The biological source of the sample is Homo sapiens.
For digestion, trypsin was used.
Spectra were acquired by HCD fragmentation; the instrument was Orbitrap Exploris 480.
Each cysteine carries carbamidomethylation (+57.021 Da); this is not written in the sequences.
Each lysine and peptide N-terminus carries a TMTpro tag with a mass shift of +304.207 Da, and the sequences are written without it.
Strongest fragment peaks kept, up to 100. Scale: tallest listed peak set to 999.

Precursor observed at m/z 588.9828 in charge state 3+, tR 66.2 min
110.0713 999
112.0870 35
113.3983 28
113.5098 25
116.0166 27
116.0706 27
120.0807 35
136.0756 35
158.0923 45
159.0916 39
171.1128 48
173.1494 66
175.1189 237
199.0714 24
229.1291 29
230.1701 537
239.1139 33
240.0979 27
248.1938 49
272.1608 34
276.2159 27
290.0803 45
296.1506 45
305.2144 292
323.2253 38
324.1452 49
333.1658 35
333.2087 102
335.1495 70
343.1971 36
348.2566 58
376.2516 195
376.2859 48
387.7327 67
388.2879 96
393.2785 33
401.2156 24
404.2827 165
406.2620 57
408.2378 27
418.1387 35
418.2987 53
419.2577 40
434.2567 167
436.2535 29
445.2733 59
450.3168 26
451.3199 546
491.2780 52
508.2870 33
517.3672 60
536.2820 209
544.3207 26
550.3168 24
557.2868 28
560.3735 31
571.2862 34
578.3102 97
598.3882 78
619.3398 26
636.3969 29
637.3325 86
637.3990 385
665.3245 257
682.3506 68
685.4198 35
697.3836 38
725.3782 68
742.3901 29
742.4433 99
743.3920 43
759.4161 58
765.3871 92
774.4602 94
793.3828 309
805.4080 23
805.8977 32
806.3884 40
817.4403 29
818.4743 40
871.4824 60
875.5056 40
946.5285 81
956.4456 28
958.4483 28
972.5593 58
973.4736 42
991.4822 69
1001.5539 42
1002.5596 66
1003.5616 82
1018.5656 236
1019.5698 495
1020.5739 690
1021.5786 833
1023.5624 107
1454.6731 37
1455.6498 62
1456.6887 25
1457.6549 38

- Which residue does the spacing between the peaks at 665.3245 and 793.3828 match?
  Gap 128.0583: glutamine (Q), residue mass 128.0586.

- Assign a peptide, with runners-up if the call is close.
  1. ACEQPTHWK | 99%

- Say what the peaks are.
  110.0713 → immonium H
159.0916 → immonium W
305.2144 → whole tag
348.2566 → a1
376.2516 → b1
387.7327 → y3++
418.1387 → internal CEQ
451.3199 → y1
508.2870 → a2
536.2820 → b2
637.3325 → a3
637.3990 → y2
665.3245 → b3
765.3871 → a4
774.4602 → y3
793.3828 → b4
875.5056 → y4
972.5593 → y5
973.4736 → b6-H2O
991.4822 → b6